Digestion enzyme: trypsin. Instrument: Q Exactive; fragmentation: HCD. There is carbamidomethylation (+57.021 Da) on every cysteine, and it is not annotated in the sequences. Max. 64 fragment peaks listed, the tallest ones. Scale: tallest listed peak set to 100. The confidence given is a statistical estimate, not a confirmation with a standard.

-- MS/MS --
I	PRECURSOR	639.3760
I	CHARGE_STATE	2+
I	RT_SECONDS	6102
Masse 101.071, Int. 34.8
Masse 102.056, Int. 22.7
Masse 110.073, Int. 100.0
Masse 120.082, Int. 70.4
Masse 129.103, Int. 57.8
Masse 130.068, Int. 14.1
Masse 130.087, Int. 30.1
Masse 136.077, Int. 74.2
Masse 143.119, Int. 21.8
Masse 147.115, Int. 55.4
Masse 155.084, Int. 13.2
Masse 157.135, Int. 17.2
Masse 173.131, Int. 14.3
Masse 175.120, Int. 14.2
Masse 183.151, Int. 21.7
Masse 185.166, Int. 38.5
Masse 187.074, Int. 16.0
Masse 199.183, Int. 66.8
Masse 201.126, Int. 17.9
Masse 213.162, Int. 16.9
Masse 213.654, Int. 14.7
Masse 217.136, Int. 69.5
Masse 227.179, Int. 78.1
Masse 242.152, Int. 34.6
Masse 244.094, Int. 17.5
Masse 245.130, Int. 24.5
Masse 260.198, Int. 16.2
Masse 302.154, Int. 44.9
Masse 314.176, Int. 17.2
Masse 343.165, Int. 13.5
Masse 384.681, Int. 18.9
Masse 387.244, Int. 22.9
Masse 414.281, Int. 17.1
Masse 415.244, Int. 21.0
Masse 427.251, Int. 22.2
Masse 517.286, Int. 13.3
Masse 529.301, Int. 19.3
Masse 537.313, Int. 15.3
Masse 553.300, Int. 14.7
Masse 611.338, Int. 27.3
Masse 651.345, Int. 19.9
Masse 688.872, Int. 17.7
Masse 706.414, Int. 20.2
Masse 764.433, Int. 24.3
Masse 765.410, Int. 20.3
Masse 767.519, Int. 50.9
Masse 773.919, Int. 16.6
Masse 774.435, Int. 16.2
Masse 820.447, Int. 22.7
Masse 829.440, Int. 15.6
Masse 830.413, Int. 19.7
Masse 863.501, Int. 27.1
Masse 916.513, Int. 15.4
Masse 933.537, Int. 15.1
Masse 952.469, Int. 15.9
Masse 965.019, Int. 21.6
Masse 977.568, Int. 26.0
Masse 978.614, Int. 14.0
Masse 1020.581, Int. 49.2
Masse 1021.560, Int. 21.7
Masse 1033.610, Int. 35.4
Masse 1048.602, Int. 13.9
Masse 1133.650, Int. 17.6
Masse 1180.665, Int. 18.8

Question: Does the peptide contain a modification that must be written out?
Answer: No, none.

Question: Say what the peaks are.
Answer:
- 147.12: y(1) +K
- 537.31: y(4) +LNY
- 651.35: y(5) +N
- 764.43: y(6) +I
- 863.50: y(7) +V
- 1033.61: y(9) +GL
- 1180.67: y(10) +F
- 245.13: b(2) +PF
- 302.15: b(3) +G
- 415.24: b(4) +L
- 129.10: y(1)-H2O
- 130.09: y(1)-NH3
- 217.14: a(2)
- 387.24: a(4)
- 120.08: imm. F
- 136.08: imm. Y

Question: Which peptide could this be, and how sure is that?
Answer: PFGLVINLNYK
Estimated probability: 0.99

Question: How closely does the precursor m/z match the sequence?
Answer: The deviation from the calculated m/z of 639.3663 is +15.2 ppm.

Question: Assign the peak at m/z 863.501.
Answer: mz=863.501; ion=y(7); description=the last 7 residues (VINLNYK), charge 1+

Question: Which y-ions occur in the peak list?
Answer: y1, y4, y5, y6, y7, y9 and y10.

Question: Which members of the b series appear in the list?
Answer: b2, b3 and b4.